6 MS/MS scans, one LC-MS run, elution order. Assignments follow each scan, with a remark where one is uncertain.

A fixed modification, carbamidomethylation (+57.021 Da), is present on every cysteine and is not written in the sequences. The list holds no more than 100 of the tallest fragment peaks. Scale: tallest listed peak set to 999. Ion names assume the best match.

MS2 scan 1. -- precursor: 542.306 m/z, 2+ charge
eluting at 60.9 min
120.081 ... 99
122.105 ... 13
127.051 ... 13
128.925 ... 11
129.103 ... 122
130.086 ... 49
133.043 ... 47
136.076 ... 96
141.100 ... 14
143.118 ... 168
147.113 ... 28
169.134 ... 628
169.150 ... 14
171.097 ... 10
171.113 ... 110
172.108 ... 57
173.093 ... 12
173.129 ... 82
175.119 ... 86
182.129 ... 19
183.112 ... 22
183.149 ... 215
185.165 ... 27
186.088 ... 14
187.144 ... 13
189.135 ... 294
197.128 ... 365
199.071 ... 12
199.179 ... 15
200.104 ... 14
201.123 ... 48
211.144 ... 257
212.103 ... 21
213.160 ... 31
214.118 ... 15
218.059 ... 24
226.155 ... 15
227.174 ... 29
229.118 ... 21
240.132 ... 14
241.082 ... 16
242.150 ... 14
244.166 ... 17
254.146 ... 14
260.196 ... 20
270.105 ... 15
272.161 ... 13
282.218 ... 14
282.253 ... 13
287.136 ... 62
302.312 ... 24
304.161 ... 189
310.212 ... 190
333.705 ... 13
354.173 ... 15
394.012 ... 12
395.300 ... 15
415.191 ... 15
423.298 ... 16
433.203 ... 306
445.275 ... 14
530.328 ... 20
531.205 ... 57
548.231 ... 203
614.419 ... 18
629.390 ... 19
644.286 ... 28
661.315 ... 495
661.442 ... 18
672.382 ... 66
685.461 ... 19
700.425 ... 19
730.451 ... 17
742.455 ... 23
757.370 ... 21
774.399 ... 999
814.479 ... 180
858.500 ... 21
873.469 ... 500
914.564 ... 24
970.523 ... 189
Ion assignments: 189.14 is y1 +R[Methyl] | 304.16 is y2 +D | 433.20 is y3 +E | 548.23 is y4 +D | 661.32 is y5 +L | 774.40 is y6 +L | 873.47 is y7 +V | 970.52 is y8 +P | 211.14 is b2 +LP | 310.21 is b3 +V | 423.30 is b4 +L | 172.11 is y1-NH3 | 287.14 is y2-NH3 | 415.19 is y3-H2O | 531.21 is y4-NH3 | 644.29 is y5-NH3 | 757.37 is y6-NH3 | 183.15 is a2 | 282.22 is a3 | 395.30 is a4 | 169.13 is internal-PV-CO | 185.17 is internal-VL-CO | 197.13 is internal-PV | 199.18 is internal-LL-CO | 201.12 is internal-LD-CO | 213.16 is internal-VL | 227.17 is internal-LL | 229.12 is internal-LD
Possible identities:
- LPVLLDEDR[Methyl]: low, 60%
- LPVLLDED[Methyl]R: very low, 30%
Neutral mass: 1082.597 Da

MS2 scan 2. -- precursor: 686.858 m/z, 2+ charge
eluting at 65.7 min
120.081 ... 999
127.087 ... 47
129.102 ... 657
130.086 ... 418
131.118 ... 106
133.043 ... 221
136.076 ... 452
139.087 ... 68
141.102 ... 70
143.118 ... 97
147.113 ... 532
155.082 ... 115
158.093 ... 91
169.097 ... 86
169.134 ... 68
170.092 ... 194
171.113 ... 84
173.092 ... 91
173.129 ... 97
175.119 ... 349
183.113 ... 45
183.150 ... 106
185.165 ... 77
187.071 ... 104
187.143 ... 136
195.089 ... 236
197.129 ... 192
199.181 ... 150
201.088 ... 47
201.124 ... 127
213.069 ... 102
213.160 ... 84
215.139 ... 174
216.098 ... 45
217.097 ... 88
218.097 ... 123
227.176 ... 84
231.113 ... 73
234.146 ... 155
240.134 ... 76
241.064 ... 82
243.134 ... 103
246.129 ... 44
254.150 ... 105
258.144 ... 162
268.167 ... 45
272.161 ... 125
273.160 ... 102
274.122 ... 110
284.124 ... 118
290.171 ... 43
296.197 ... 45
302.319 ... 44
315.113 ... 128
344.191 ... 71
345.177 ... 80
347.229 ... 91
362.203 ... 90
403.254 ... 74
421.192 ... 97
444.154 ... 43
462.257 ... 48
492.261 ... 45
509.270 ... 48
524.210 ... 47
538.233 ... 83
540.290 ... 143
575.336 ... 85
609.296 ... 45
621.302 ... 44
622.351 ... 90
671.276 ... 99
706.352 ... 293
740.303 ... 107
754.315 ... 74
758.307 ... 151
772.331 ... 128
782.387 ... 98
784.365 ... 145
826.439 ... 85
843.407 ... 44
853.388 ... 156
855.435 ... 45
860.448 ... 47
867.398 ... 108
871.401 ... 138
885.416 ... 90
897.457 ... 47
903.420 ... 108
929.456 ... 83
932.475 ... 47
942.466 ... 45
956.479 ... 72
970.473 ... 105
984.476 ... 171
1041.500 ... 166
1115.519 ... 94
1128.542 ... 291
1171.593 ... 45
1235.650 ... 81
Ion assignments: 147.11 is y1 +K | 290.17 is y2 +E[Methyl] | 403.25 is y3 +L | 1235.65 is y11 | 195.09 is b2 +HG | 524.21 is b5 +EEA | 671.28 is b6 +F | 758.31 is b7 +S | 871.40 is b8 +I | 129.10 is y1-H2O | 130.09 is y1-NH3 | 272.16 is y2-H2O | 740.30 is b7-H2O | 853.39 is b8-H2O | 120.08 is immonium F
Possible identities:
- HGEEAFSIVLE[Methyl]K: high, 90%
PTMs: methylation on E11
Molecular formula: C62H97N15O20
Bonds covered: 9 of 11
Neutral mass: 1371.701 Da
Order not shown by the fragments: E3-A5

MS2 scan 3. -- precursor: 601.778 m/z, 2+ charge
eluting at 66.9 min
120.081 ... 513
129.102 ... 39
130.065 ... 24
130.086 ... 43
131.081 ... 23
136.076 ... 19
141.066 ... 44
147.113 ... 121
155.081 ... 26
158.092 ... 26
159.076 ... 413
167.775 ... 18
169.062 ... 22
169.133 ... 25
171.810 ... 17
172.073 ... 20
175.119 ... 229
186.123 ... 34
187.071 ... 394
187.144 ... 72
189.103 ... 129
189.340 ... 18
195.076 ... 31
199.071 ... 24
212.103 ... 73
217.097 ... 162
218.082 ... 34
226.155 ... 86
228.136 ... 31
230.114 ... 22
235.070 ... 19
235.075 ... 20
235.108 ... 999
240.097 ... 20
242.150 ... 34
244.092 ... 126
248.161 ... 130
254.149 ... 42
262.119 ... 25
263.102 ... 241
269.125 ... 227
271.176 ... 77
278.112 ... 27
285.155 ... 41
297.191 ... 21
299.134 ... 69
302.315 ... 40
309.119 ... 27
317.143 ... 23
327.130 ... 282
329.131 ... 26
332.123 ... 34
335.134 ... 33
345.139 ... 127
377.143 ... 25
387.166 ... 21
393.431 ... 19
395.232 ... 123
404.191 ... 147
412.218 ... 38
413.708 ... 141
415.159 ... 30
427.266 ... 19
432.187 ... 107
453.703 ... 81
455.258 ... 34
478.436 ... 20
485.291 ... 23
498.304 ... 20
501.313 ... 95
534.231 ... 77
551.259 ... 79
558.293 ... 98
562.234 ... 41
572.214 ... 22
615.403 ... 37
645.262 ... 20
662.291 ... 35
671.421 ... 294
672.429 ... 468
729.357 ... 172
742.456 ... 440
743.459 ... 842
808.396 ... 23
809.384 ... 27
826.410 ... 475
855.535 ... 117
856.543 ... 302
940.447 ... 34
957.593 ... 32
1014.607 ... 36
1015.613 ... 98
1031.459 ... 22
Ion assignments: 147.11 is y1 +K | 248.16 is y2 +T | 395.23 is y3 +F | 558.29 is y4 +Y | 729.36 is y6 +GN | 826.41 is y7 +P | 413.71 is y7(2+) | 940.45 is y8 +N | 263.10 is b2 +N[Deamidated]F | 377.14 is b3 +N | 645.26 is b6 +PGN | 129.10 is y1-H2O | 130.09 is y1-NH3 | 808.40 is y7-H2O | 809.38 is y7-NH3 | 235.11 is a2 | 269.13 is internal-NPG | 335.13 is internal-GNY | 432.19 is internal-PGNY | 120.08 is immonium F | 136.08 is immonium Y
Possible identities:
- N[Deamidated]FNPGNYFTK: very high, 98%
PTMs: deamidation on N1
Molecular formula: C56H75N13O17
Bonds covered: 7 of 9
Neutral mass: 1201.541 Da
Order not shown by the fragments: N1-F2, G5-N6

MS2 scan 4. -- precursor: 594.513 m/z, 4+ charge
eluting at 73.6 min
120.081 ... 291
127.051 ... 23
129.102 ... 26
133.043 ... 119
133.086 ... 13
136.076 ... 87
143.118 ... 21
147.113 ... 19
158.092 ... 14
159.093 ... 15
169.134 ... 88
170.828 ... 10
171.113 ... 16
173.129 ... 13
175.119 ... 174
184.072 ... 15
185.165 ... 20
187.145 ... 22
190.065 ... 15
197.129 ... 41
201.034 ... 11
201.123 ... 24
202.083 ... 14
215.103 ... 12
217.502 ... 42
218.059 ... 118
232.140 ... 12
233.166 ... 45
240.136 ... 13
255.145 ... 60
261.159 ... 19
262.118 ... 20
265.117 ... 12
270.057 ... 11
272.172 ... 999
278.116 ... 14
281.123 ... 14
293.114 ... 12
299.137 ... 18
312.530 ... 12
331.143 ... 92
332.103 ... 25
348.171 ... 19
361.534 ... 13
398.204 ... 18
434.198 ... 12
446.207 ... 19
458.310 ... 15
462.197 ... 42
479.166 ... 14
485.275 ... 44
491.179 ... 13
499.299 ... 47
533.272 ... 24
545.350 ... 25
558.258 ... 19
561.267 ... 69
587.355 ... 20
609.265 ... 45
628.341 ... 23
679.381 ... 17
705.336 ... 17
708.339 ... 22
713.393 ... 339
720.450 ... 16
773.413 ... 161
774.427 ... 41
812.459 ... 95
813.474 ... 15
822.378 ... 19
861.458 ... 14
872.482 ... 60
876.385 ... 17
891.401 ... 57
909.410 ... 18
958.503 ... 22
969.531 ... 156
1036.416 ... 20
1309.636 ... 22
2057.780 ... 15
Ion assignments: 175.12 is y1 +R | 272.17 is y2 +P | 558.26 is y5 +NGD | 705.34 is y6 +F | 876.39 is y8 +GN | 1036.42 is y9 +C | 197.13 is b2 +VP | 398.20 is b4 +SN | 561.27 is b5 +Y | 708.34 is b6 +F | 822.38 is b7 +N | 909.41 is b8 +S | 158.09 is y1-NH3 | 255.15 is y2-NH3 | 891.40 is b8-H2O | 169.13 is a2 | 533.27 is a5 | 143.12 is internal-GL-CO | 171.11 is internal-GL | 184.07 is internal-SN-H2O | 190.07 is internal-CG-CO | 202.08 is internal-SN | 218.06 is internal-CG | 262.12 is internal-FN | 278.12 is internal-NY | 281.12 is internal-PSN-H2O | 299.14 is internal-PSN | 331.14 is internal-CGL | 332.10 is internal-CGN | 462.20 is internal-PSNY | 609.27 is internal-PSNYF | 120.08 is immonium F | 133.04 is immonium C(cam) | 136.08 is immonium Y
Possible identities:
- VPSNYFNSVCGLCGNFNGDPR with an M+1 precursor: very high, 99%
PTMs: only the fixed ones
Molecular formula: C101H148N30O33S2
Bonds covered: 12 of 20
Neutral mass: 2374.023 Da (M+1 peak)
Order not shown by the fragments: V1-P2, S3-N4, V9-L12, G14-N15, N17-D19

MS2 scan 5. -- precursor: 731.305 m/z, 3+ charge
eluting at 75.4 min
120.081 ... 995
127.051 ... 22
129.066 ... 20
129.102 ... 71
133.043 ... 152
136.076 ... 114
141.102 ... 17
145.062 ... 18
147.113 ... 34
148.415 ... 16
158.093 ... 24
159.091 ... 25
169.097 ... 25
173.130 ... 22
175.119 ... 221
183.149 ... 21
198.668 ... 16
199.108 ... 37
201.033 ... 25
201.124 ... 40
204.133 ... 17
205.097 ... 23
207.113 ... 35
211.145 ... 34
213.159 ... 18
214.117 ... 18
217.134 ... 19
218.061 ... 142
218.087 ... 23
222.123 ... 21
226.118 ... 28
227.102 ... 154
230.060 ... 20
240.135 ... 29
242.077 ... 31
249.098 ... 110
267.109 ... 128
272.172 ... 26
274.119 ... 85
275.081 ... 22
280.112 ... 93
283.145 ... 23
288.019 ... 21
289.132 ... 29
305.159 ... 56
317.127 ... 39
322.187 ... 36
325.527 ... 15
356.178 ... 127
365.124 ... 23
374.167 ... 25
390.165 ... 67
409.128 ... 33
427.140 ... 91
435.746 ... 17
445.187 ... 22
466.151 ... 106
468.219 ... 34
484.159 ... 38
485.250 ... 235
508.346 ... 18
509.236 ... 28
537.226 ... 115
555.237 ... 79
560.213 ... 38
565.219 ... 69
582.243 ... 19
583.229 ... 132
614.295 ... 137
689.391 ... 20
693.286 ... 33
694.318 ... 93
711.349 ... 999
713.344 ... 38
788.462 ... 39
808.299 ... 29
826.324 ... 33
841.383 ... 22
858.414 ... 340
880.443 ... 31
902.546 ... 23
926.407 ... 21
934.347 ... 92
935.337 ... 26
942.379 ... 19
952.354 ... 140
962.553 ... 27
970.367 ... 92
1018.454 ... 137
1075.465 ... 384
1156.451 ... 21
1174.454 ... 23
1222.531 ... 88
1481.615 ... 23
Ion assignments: 175.12 is y1 +R | 322.19 is y2 +F | 485.25 is y3 +Y | 614.30 is y4 +E | 711.35 is y5 +P | 356.18 is y5(2+) | 858.41 is y6 +F | 1018.45 is y7 +C | 1075.47 is y8 +G | 1222.53 is y9 +F | 1481.62 is y12 +N[Deamidated]GS | 267.11 is b2 +EH | 427.14 is b3 +C | 484.16 is b4 +G | 583.23 is b5 +V | 970.37 is b9 | 1174.45 is b11 +FG | 158.09 is y1-NH3 | 305.16 is y2-NH3 | 468.22 is y3-NH3 | 694.32 is y5-NH3 | 841.38 is y6-NH3 | 249.10 is b2-H2O | 409.13 is b3-H2O | 466.15 is b4-H2O | 565.22 is b5-H2O | 808.30 is b7-H2O | 952.35 is b9-H2O | 1156.45 is b11-H2O | 555.24 is a5 | 942.38 is a9 | 127.05 is internal-GS-H2O | 145.06 is internal-GS | 199.11 is internal-PE-CO | 205.10 is internal-FG | 218.06 is internal-CG | 227.10 is internal-PE | 317.13 is internal-CGV | 390.17 is internal-PEY | 445.19 is internal-CGVQ | 120.08 is immonium F | 133.04 is immonium C(cam) | 136.08 is immonium Y
Possible identities:
- EHCGVQN[Deamidated]GSFGCFPEYFR: very high, 98%
PTMs: deamidation on N7
Molecular formula: C96H130N26O30S2
Bonds covered: 14 of 17
Neutral mass: 2190.893 Da
Order not shown by the fragments: E1-H2, N7-S9

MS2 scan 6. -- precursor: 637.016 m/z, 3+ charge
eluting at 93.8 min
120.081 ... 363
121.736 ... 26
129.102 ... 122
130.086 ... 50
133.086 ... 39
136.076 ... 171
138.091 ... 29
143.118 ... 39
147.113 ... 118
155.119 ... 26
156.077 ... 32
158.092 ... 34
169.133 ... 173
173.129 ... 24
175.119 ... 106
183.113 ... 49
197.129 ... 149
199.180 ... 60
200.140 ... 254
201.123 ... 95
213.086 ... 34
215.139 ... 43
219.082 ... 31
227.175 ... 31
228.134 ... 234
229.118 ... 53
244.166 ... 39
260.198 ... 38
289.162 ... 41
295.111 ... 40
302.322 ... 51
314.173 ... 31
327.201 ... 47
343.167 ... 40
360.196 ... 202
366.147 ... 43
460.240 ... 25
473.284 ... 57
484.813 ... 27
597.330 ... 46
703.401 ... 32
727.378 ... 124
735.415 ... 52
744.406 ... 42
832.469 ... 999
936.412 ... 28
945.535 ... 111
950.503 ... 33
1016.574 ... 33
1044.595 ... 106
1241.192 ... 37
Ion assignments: 175.12 is y1 +R | 289.16 is y3 +GG | 360.20 is y4 +A | 473.28 is y5 +L | 735.42 is y7 +VY | 832.47 is y8 +P | 945.54 is y9 +L | 1016.57 is y10 +A | 228.13 is b2 +VQ | 327.20 is b3 +V | 597.33 is b6 +NGV | 744.41 is b7 +F | 158.09 is y1-NH3 | 343.17 is y4-NH3 | 727.38 is b7-NH3 | 200.14 is a2 | 169.13 is internal-PV-CO | 197.13 is internal-PV | 219.08 is internal-M[Oxidation]A | 295.11 is internal-FM[Oxidation] | 366.15 is internal-FM[Oxidation]A | 120.08 is immonium F | 136.08 is immonium Y
Possible identities:
- VQVNGVFM[Oxidation]ALPVYLAGGR with an M+2 precursor: very high, 99%
PTMs: oxidation on M8
Molecular formula: C87H139N23O23S
Bonds covered: 12 of 17
Neutral mass: 1908.026 Da (M+2 peak)
Order not shown by the fragments: V1-Q2, N4-V6, V12-Y13

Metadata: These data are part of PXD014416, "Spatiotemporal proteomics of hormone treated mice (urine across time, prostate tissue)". Sampled organism(s): Mus musculus. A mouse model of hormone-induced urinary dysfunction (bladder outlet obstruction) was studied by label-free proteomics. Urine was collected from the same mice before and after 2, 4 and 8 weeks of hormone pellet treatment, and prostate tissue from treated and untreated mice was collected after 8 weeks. Experimental condition: material: prostate; treatment: untreated; time: 8 weeks. The proteins underwent trypsin digestion. Recorded with HCD fragmentation (instrument: Q Exactive).